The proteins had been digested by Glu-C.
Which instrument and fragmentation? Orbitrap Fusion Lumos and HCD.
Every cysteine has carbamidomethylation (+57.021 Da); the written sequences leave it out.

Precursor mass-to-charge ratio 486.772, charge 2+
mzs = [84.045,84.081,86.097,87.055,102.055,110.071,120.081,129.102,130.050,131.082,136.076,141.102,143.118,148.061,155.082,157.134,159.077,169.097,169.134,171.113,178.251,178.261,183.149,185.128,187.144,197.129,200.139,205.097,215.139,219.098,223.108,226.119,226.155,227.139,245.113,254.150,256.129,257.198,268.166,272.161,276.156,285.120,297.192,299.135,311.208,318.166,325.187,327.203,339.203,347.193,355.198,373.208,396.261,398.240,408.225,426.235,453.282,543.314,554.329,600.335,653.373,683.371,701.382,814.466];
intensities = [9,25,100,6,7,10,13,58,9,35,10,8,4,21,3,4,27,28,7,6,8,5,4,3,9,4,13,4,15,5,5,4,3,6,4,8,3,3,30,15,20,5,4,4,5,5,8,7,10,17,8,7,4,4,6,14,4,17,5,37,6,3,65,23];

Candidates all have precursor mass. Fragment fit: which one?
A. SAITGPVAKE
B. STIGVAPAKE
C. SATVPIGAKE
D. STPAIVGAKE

A
Looking at matched b and y ions, we get 10 for A, 3 for B, 5 for C and 3 for D.

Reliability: 99%
Explained peaks: 148.061: y1, 276.156: y2, 347.193: y3, 543.314: y5, 600.335: y6, 701.382: y7, 814.466: y8, 159.077: b2, 272.161: b3, 373.208: b4, 130.050: y1-H2O, 683.371: y7-H2O, 254.150: b3-H2O, 355.198: b4-H2O, 131.082: a2, 143.118: int VA-CO, 155.082: int GP, 157.134: int AI-CO, 169.134: int PV-CO, 171.113: int VA, 185.128: int AI, 187.144: int IT-CO, 197.129: int PV, 200.139: int AK, 215.139: int IT, 256.129: int TGP, 268.166: int PVA, 325.187: int GPVA, 396.261: int PVAK, 84.045: immonium E-H2O, 84.081: immonium K-NH3, 86.097: immonium L/I, 102.055: immonium E